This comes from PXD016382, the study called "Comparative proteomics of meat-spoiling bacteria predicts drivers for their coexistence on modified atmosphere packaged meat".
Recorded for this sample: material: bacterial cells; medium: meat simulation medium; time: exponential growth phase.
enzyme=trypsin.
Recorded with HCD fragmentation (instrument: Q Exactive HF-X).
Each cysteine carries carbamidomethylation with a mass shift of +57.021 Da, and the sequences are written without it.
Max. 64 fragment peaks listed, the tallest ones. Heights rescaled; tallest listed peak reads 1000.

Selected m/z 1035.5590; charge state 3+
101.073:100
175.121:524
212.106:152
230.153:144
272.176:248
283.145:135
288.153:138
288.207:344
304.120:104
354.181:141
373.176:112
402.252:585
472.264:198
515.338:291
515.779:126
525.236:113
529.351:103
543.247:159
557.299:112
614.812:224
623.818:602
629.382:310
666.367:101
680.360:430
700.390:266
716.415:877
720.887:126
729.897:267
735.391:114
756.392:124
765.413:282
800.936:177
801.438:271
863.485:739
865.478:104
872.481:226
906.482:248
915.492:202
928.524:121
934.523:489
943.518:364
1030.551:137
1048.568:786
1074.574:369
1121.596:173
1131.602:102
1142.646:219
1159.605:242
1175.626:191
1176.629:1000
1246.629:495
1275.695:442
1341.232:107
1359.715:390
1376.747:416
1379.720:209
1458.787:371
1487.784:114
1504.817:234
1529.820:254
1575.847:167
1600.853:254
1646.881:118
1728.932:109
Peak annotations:
101.073	imm Q
175.121	y1
288.153	b2
288.207	y2
304.120	int(STD)
402.252	y3
472.264	b9++
515.338	y4
515.779	b10++
557.299	b11-H2O++
614.812	b12-H2O++
623.818	b12++
629.382	y5
680.360	b13++
700.390	b6
716.415	y6
720.887	b14-H2O++
729.897	b14++
765.413	b15++
800.936	b16++
801.438	b7
863.485	y7
872.481	b8
906.482	b18-H2O++
915.492	b18++
934.523	y8
943.518	b9
1030.551	b10
1048.568	y9
1121.596	b22++
1131.602	b11
1159.605	y10-NH3
1176.629	y10
1246.629	b12
1275.695	y11
1359.715	b13
1376.747	y12
1458.787	b14
1487.784	y13-NH3
1504.817	y13
1529.820	b15
1575.847	y14
1600.853	b16
1646.881	y15
1728.932	y16-NH3
Assignment: RMPTTLTAASTDIVAAQTVQNAFSNLNLR (99%)
Modifications: none; Theoretical neutral mass: 3103.6084 Da; Matched intensity: 83%; Bond coverage: 24 of 28; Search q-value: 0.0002; Protein: Glycerol-3-phosphate dehydrogenase [NAD(P)+] (gpsA, A0A291C1L3); Position in protein: 149-177; Species: Brochothrix thermosphacta; Order taken from the database: R1-M2, P3-L6